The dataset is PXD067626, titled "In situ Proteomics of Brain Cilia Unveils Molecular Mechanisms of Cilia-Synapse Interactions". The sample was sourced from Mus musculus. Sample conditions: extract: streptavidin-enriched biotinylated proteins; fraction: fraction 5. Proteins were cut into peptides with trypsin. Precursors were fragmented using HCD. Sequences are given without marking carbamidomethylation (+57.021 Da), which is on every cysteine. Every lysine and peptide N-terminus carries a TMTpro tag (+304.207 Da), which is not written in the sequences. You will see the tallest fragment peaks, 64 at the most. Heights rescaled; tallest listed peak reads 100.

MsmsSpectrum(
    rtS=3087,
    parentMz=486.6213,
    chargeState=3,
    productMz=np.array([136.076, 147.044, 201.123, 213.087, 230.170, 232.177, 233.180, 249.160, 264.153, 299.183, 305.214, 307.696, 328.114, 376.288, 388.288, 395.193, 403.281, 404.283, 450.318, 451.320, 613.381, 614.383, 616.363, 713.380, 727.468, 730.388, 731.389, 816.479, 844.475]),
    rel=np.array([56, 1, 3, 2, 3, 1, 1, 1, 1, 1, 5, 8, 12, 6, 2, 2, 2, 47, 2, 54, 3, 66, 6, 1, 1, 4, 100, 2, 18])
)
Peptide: VPDDIYK (prob. 99%)
Monoisotopic mass: 1456.8423 Da
Intensity explained: 94%
Cleavages seen: 5 of 6
Protein: 26S proteasome non-ATPase regulatory subunit 2 (Psmd2, Q8VDM4)
Residues: 344-350
Protein's organism: Mus musculus
Observed mass: 1456.842 Da
Residues the ladder does not order: P2-D3
Peaks accounted for: 136.076 immonium Y, 213.087 internal PD, 299.183 y2-NH3^2, 305.214 tag ion, 307.696 y2^2, 328.114 internal PDD, 376.288 a1, 404.283 b1, 451.320 y1, 614.383 y2, 616.363 b3, 713.380 b4-H2O, 727.468 y3, 731.389 b4, 816.479 a5, 844.475 b5